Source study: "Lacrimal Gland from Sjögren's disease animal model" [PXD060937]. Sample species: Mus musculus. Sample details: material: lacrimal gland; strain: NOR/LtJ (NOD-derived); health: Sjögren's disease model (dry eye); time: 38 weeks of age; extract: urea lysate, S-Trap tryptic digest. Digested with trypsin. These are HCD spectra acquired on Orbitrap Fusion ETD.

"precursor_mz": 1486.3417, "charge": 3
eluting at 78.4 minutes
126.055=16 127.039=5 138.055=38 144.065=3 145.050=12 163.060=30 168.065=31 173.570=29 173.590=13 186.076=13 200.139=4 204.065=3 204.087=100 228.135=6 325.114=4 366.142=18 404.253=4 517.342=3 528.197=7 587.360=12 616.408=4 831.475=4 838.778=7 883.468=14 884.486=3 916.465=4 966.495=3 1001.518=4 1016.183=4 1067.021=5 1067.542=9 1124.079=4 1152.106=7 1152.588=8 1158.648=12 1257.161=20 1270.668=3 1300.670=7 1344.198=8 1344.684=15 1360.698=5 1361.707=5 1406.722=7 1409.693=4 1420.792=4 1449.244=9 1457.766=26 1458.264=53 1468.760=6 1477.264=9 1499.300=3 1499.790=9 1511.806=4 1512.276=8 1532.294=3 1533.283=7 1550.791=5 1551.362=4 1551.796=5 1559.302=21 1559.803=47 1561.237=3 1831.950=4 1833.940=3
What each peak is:
HexNAc oxonium	204.09
Y0^2+ iso1	1458.26
Y1^2+ iso1	1559.80
HexNAc fragment oxonium	138.06
HexNAc-2H2O oxonium	168.07
Y0^2+	1457.77
Y1^2+	1559.30
y23^2+	1257.16
HexHexNAc oxonium	366.14
HexNAc-H2O oxonium	186.08
y10	1158.65
y5	587.36
y25^2+	1344.20
y24^2+	1300.67
Hex2HexNAc oxonium	528.20
b2	228.14
y19^2+	1067.02
y12 iso1	1361.71
y12	1360.70
y7	831.48
y16^2+	916.47
y18^2+	1001.52
a2	200.14
HexNAc fragment oxonium	144.07
Candidate: N(HexNAc2Hex7)LSSPLGLMAVNEEVSDNGRPFPPFVK as its M+2 isotope
Confidence: 0.90
Formula: C188H300N36O85S
Calculated mass: 4453.9980 Da
Bond coverage: 10 of 26
Source protein: Lactoperoxidase (Lpo, Q5SW46)
Location: 320-346
Taxon: Mus musculus
Measured neutral mass: 4456.003 Da (M+2 peak)